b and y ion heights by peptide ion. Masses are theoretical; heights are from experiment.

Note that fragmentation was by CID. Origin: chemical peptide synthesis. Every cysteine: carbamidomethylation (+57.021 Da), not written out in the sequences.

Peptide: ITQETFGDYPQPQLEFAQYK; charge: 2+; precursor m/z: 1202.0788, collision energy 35
438.235	2 [y3]
472.240	2 [b4]
509.272	6 [y4]
573.288	2 [b5]
656.340	10 [y5]
720.356	5 [b6]
777.378	2 [b7]
785.383	10 [y6]
892.405	11 [b8]
898.467	6 [y7]
966.462	3 [y16^2]
1030.984	2 [y17^2]
1055.468	32 [b9]
1095.013	6 [y18^2]
1123.578	61 [y9]
1152.521	2 [b10]
1251.637	3 [y10]
1280.579	21 [b11]
1348.690	100 [y11]
1505.691	2 [b13]
1511.753	24 [y12]
1618.775	5 [b14]
1626.780	7 [y13]
1683.801	18 [y14]
1747.817	5 [b15]
1830.870	5 [y15]
1894.886	4 [b16]
1931.917	2 [y16]
1965.923	2 [b17]

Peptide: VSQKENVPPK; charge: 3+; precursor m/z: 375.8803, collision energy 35
147.113	2 [y1]
171.113	1 [y3^2]
187.108	9 [b2]
244.166	2 [y2]
315.166	1 [b3]
341.218	33 [y3]
342.190	9 [y6^2]
343.677	5 [b6^2]
393.211	4 [b7^2]
406.237	6 [y7^2]
440.287	4 [y4]
441.738	5 [b8^2]
443.261	1 [b4]
470.267	35 [y8^2]
490.264	2 [b9^2]
513.783	100 [y9^2]
686.347	6 [b6]
785.415	2 [b7]

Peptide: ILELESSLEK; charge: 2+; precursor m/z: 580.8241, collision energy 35
227.175	24 [b2]
276.155	2 [y2]
356.218	16 [b3]
389.239	2 [y3]
467.740	5 [y8^2]
469.302	10 [b4]
476.271	7 [y4]
524.282	4 [y9^2]
563.304	23 [y5]
598.345	6 [b5]
685.377	3 [b6]
692.346	26 [y6]
805.430	36 [y7]
885.493	1 [b8]
934.473	100 [y8]
1014.535	4 [b9]
1047.557	7 [y9]

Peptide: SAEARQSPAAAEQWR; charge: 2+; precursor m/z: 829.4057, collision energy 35
361.198	2 [y2]
485.241	1 [b10^2]
489.257	12 [y3]
515.257	7 [b5]
585.281	4 [b12^2]
618.299	5 [y4]
643.316	5 [b6]
649.310	2 [b13^2]
650.331	2 [y11^2]
685.850	100 [y12^2]
689.337	5 [y5]
730.348	7 [b7]
742.350	3 [b14^2]
750.371	2 [y13^2]
760.374	5 [y6]
785.890	6 [y14^2]
898.438	3 [b9]
928.464	22 [y8]
969.475	6 [b10]
1015.496	14 [y9]
1040.512	6 [b11]
1143.554	12 [y10]
1169.555	23 [b12]
1297.613	9 [b13]
1483.692	7 [b14]

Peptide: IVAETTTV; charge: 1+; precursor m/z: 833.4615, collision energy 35
284.197	10 [b3]
413.239	26 [b4]
421.229	13 [y4]
514.287	56 [b5]
550.272	26 [y5]
615.335	87 [b6]
621.309	41 [y6]
716.383	100 [b7]

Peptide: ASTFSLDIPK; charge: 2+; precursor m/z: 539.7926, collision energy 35
244.166	87 [y2]
260.124	4 [b3]
357.250	39 [y3]
407.193	17 [b4]
410.234	4 [y7^2]
460.758	74 [y8^2]
472.277	30 [y4]
494.225	9 [b5]
504.274	22 [y9^2]
585.361	22 [y5]
607.309	17 [b6]
672.393	65 [y6]
722.336	43 [b7]
819.461	43 [y7]
835.420	100 [b8]
920.509	35 [y8]
932.472	13 [b9]